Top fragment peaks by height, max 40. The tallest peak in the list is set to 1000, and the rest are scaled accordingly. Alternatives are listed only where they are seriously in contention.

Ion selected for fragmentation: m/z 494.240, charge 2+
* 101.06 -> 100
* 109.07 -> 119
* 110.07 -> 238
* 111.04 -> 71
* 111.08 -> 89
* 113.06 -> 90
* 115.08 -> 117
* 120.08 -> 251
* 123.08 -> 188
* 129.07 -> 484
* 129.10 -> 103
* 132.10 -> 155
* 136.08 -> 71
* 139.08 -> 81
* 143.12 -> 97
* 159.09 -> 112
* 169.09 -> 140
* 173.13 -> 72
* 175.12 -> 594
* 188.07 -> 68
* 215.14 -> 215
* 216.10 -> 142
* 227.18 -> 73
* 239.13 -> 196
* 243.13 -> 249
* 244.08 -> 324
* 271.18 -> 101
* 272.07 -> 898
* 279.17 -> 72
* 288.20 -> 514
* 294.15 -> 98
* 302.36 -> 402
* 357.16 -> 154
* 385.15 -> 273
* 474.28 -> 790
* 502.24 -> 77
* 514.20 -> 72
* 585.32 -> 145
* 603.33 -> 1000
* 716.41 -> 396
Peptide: [Gln->pyro-Glu]-QC[Carbamidomethyl]IEWLR (prob. 99%)
Modified residues: cyclisation to pyroglutamate on the N-terminus and carbamidomethylation on C2
Calculated mass: 986.4644 Da
Neutral mass: 986.465 Da
Residues the ladder does not order: Q1-C2
Peak identities: W immonium 159.09, y1 175.12, IE-CO internal 215.14, IE internal 243.13, a2 244.08, y2-NH3 271.18, b2 272.07, y2 288.20, a3 357.16, b3 385.15, y3 474.28, b4 514.20, y4-H2O 585.32, y4 603.33, y5 716.41

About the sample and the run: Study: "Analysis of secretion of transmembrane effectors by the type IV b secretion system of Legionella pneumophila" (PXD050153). The sample was prepared from Legionella pneumophila. The study asks how transmembrane-domain effectors of Legionella pneumophila are secreted by the type IVb (Dot/Icm) secretion system. Bacterial crude membranes were separated on a sucrose density gradient into 12 fractions, and fractions were analysed by in-gel digestion and LC-MS/MS to profile effector localisation. Some inner membrane samples were urea-extracted before analysis. Digest: trypsin. Spectra from Q Exactive, fragmentation method HCD.